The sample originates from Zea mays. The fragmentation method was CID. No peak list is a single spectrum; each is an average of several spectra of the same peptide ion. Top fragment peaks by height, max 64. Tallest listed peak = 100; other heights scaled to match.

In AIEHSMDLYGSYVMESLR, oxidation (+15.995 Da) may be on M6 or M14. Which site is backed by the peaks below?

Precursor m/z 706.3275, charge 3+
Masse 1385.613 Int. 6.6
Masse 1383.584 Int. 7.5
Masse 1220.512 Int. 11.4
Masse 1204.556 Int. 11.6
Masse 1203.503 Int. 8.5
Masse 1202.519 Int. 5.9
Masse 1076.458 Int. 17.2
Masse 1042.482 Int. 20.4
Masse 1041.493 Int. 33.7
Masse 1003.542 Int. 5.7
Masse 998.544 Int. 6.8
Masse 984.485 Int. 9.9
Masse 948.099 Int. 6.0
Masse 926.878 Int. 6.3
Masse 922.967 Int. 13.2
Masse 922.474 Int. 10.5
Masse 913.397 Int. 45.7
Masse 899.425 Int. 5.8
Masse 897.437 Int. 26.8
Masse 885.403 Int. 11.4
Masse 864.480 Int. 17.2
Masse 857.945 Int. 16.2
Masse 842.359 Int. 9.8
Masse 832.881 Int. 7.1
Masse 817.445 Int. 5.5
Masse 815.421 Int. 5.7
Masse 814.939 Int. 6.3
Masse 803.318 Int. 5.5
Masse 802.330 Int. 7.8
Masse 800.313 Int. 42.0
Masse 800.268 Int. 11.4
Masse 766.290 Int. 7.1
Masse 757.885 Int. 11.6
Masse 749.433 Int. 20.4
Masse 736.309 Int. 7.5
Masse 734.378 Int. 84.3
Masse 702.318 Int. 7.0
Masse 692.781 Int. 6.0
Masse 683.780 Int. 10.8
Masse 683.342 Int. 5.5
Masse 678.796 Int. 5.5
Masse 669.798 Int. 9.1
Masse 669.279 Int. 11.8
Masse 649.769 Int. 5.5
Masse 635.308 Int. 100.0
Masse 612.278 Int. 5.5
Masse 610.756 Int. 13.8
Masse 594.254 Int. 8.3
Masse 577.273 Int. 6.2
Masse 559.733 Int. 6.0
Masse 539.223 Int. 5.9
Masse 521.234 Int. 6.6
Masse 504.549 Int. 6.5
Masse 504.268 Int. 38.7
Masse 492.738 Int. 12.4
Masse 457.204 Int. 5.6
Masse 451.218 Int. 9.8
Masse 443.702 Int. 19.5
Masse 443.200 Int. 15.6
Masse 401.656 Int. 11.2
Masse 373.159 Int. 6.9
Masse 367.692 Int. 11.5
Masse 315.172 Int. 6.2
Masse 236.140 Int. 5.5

site: M6 | peptide: AIEHSM[+15.9949]DLYGSYVMESLR. The modification must be on M6, not on M14, to fit y5 at 635.308, y6 at 734.378 and b8 at 913.397.

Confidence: 0.99
Assigned peaks:
367.692: y6++
451.218: b4
457.204: b8++
492.738: y8++
504.268: y4
610.756: b11++
635.308: y5
734.378: y6
736.309: b7-CH4SO
800.313: b7
885.403: a8
897.437: y7
913.397: b8
984.485: y8
1041.493: y9
1042.482: y9 M+1
1076.458: b9
1202.519: b11-H2O
1203.503: b11-H2O M+1
1204.556: y10
1220.512: b11
1383.584: b12